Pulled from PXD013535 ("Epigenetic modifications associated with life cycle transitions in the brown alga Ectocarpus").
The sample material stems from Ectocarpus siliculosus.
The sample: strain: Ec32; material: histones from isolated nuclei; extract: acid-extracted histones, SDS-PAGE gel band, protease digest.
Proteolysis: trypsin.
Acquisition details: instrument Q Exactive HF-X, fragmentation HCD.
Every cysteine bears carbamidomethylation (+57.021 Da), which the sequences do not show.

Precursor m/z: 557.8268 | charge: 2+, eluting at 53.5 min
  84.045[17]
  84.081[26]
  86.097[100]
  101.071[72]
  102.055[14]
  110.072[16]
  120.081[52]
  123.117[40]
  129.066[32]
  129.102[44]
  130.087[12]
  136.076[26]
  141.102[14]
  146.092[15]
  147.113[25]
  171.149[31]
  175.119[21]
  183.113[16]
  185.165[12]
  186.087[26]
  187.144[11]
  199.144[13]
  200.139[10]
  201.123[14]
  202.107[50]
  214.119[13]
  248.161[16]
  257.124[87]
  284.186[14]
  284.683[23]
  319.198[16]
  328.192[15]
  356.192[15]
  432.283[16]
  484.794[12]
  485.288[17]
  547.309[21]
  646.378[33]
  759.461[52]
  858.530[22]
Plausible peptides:
1. AGQVLVDLATK, firm, 99%
Modifications: none | Chemical formula: C49H87N13O16 | Monoisotopic mass: 1113.6394 Da | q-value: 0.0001
Fragment assignments:
  84.045[17] [imm. Q-17]
  84.081[26] [imm. K-17]
  86.097[100] [imm. L/I]
  101.071[72] [a2]
  102.055[14] [?]
  110.072[16] [?]
  120.081[52] [?]
  123.117[40] [?]
  129.066[32] [b2]
  129.102[44] [y1-18]
  130.087[12] [y1-17]
  136.076[26] [?]
  141.102[14] [?]
  146.092[15] [?]
  147.113[25] [y1]
  171.149[31] [?]
  175.119[21] [?]
  183.113[16] [?]
  185.165[12] [?]
  186.087[26] [GQ internal]
  187.144[11] [?]
  199.144[13] [?]
  200.139[10] [?]
  201.123[14] [?]
  202.107[50] [?]
  214.119[13] [?]
  248.161[16] [y2]
  257.124[87] [b3]
  284.186[14] [?]
  284.683[23] [?]
  319.198[16] [y3]
  328.192[15] [?]
  356.192[15] [b4]
  432.283[16] [y4]
  484.794[12] [y9-18(2+)]
  485.288[17] [y9-17(2+)]
  547.309[21] [y5]
  646.378[33] [y6]
  759.461[52] [y7]
  858.530[22] [y8]